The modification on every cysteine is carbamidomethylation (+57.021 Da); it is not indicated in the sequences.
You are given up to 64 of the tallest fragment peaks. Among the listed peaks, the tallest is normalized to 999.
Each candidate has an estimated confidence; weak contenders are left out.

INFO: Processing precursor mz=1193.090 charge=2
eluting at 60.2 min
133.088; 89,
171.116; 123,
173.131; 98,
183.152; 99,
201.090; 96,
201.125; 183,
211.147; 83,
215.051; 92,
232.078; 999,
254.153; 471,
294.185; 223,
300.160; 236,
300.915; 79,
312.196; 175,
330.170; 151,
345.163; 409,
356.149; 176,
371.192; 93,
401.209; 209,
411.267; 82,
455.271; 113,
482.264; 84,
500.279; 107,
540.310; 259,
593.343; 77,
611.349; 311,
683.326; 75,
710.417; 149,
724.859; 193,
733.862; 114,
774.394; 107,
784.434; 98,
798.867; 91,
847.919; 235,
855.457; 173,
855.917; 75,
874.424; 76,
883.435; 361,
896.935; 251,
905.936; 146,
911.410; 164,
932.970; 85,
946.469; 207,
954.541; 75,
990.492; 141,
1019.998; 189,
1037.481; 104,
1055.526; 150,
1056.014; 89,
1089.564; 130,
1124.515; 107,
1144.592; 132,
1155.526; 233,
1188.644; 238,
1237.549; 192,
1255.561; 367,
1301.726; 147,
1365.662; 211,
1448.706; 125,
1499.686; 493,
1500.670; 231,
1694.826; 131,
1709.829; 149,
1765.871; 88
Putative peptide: ACIPEESIHSMPFPITVEAVAS, 90%
Mods: only the fixed ones
Backbone bonds with an ion: 11 of 21
Protein match: Glycerol dehydrogenase (RAK27_13715, A0AAW9K559)
Location: 339-360
Species: Carnobacterium maltaromaticum
Neutral mass: 2384.165 Da
Ion assignments:
133.088; 89 (unassigned),
171.116; 123 (unassigned),
173.131; 98 (unassigned),
183.152; 99 (unassigned),
201.090; 96 (unassigned),
201.125; 183 (unassigned),
211.147; 83 (unassigned),
215.051; 92 (unassigned),
232.078; 999 (b2),
254.153; 471 (unassigned),
294.185; 223 (int. PIT-H2O),
300.160; 236 (int. VEA),
300.915; 79 (unassigned),
312.196; 175 (int. PIT),
330.170; 151 (int. ESI),
345.163; 409 (b3),
356.149; 176 (int. PEE),
371.192; 93 (unassigned),
401.209; 209 (int. TVEA),
411.267; 82 (int. PITV),
455.271; 113 (int. PFPI),
482.264; 84 (unassigned),
500.279; 107 (unassigned),
540.310; 259 (int. PITVE),
593.343; 77 (unassigned),
611.349; 311 (int. PITVEA),
683.326; 75 (unassigned),
710.417; 149 (unassigned),
724.859; 193 (unassigned),
733.862; 114 (unassigned),
774.394; 107 (unassigned),
784.434; 98 (unassigned),
798.867; 91 (b14^2),
847.919; 235 (unassigned),
855.457; 173 (unassigned),
855.917; 75 (unassigned),
874.424; 76 (unassigned),
883.435; 361 (unassigned),
896.935; 251 (b16-H2O^2),
905.936; 146 (b16^2),
911.410; 164 (unassigned),
932.970; 85 (unassigned),
946.469; 207 (b17-H2O^2),
954.541; 75 (unassigned),
990.492; 141 (unassigned),
1019.998; 189 (b18^2),
1037.481; 104 (b9),
1055.526; 150 (b19^2),
1056.014; 89 (unassigned),
1089.564; 130 (unassigned),
1124.515; 107 (b10),
1144.592; 132 (unassigned),
1155.526; 233 (unassigned),
1188.644; 238 (unassigned),
1237.549; 192 (b11-H2O),
1255.561; 367 (b11),
1301.726; 147 (unassigned),
1365.662; 211 (unassigned),
1448.706; 125 (unassigned),
1499.686; 493 (b13),
1500.670; 231 (unassigned),
1694.826; 131 (unassigned),
1709.829; 149 (b15),
1765.871; 88 (unassigned)

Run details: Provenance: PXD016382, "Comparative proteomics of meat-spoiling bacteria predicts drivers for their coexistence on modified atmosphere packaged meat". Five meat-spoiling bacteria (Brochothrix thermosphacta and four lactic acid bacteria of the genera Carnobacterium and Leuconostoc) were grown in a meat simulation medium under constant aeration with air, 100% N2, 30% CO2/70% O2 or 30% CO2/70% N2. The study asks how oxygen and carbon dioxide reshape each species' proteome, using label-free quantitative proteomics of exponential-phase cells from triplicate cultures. The sample: material: bacterial cells; medium: meat simulation medium; time: exponential growth phase. Digestion of the proteins employed trypsin. Fragmentation was carried out by HCD, with Q Exactive HF-X as the instrument.